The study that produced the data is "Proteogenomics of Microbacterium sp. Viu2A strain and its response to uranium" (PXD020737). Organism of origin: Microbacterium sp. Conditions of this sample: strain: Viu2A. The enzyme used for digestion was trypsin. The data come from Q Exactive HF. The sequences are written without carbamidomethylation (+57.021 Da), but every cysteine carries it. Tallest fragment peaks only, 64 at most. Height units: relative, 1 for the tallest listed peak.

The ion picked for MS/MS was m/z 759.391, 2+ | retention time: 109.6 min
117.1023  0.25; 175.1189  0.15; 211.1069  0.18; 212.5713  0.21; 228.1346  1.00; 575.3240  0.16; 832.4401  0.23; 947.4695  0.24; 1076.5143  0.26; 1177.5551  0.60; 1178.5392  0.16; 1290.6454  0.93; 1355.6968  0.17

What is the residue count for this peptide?
12 residues long.

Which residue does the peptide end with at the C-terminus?
Arginine, R.

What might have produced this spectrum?
VQLTEDAWTWLR
Conf.: firm, 99%

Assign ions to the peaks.
175.1189 = y1; 211.1069 = b2-NH3; 228.1346 = b2; 575.3240 = y4; 832.4401 = y6; 947.4695 = y7; 1076.5143 = y8; 1177.5551 = y9; 1290.6454 = y10

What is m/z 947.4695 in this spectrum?
Assignment for m/z 947.4695: y7, i.e. the last 7 residues (DAWTWLR), charge 1+.

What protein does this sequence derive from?
Uncharacterized protein (MLI01_23430, A0A4Y4B6Q4, Microbacterium maritypicum), residues 66 to 77; number of other genes with the same peptide: 1.

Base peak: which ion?
It is b2 at m/z 228.1346: the first 2 residues (VQ), charge 1+.